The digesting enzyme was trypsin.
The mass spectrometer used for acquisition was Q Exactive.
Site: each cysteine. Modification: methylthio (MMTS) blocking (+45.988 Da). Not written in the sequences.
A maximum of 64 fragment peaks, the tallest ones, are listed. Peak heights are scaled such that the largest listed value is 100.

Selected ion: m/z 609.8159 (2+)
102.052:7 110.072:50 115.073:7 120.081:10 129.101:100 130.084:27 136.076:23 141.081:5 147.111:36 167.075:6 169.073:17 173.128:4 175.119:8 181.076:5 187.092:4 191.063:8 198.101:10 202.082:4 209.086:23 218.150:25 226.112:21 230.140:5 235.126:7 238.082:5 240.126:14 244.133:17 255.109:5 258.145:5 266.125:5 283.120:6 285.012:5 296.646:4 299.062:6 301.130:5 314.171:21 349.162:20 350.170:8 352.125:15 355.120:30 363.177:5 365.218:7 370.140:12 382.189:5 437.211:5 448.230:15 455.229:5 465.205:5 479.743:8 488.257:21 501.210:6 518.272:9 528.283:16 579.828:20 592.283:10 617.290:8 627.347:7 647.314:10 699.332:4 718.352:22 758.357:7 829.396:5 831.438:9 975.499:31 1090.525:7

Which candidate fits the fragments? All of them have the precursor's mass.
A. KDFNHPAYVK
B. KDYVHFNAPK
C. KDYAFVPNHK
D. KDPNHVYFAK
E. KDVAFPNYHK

Chosen: D (KDPNHVYFAK).

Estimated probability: 99%
Peak identities:
129.101	y1-H2O
110.072	imm H
147.111	y1
975.499	y8
130.084	y1-NH3
218.150	y2
136.076	imm Y
488.257	y8++
349.162	PNH internal
244.133	b2
528.283	y4
448.230	PNHV internal
120.081	imm F
592.283	b5
479.743	y8-NH3++
627.347	y5
758.357	PNHVYF internal
1090.525	y9
365.218	y3
437.211	b4-H2O
455.229	b4
296.646	b5++
Looks chimeric with: EGGGSLAEYHAK (2+), giving y4 518.272, y5 647.314, y6 718.352, y7 831.438